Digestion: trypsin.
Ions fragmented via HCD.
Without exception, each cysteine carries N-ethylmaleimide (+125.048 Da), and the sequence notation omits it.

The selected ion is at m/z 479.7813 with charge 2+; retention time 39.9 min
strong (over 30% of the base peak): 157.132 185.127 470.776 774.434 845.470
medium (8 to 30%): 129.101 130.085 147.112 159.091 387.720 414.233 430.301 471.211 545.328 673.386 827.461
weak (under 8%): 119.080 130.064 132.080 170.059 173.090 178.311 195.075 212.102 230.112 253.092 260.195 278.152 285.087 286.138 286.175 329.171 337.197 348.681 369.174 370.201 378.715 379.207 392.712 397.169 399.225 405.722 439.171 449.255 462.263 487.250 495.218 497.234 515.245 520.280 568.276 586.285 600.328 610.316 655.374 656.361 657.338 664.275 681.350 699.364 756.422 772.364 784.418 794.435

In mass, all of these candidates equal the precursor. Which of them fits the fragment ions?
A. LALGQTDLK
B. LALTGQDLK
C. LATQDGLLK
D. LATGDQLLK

C.

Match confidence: firm
Peak annotations: y1 at 147.11, y2 at 260.20, y4 at 430.30, y5 at 545.33, y6 at 673.39, y6^2 at 337.20, y7 at 774.43, y7^2 at 387.72, y8 at 845.47, b2 at 185.13, b3 at 286.18, b4 at 414.23, b6 at 586.29, b7 at 699.36, y1-18 at 129.10, y1-17 at 130.09, y6-18 at 655.37, y6-17 at 656.36, y7-18 at 756.42, y7-18^2 at 378.72, y7-17^2 at 379.21, y8-18 at 827.46, b6-18 at 568.28, b7-18 at 681.35, b8-18 at 794.44, a2 at 157.13, prec-18^2 at 470.78, internal AT at 173.09, internal TQ-18 at 212.10, internal TQ at 230.11, internal DGL at 286.14, internal DGLL at 399.23